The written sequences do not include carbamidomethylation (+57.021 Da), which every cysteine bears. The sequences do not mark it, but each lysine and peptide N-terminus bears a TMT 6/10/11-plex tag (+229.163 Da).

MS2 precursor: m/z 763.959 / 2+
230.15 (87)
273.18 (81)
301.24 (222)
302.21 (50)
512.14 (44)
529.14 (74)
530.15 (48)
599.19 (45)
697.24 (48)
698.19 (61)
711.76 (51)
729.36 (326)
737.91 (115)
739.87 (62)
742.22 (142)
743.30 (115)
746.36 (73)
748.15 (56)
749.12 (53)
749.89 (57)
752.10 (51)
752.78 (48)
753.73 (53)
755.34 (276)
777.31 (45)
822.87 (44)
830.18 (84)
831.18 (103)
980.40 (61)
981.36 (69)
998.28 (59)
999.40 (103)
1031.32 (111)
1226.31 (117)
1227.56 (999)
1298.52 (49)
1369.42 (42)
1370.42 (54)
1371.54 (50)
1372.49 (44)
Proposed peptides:
* APVTVTSLPASVR | very likely
PTMs: only the fixed ones | Cleavages seen: 4 of 12 | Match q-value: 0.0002 | Protein match: Host cell factor 1 (Hcfc1, Q61191) | Location: 512-524 | Organism: Mus musculus | Neutral mass: 1525.903 Da
Peak assignments:
529.14  y5
729.36  y7
830.18  y8
1226.31  y12
301.24  b1
697.24  b5
998.28  b8
512.14  y5-NH3
980.40  b8-H2O
981.36  b8-NH3
273.18  a1

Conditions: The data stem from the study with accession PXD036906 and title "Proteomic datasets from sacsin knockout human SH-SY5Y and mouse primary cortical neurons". Sample origin: Mus musculus. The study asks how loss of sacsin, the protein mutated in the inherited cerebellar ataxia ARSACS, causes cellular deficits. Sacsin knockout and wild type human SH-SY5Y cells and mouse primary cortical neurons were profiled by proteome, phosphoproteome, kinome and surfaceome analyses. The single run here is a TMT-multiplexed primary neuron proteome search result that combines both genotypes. The digest was prepared with trypsin. The fragments were produced by CID. Fragment m/z values are accurate only to about 0.5.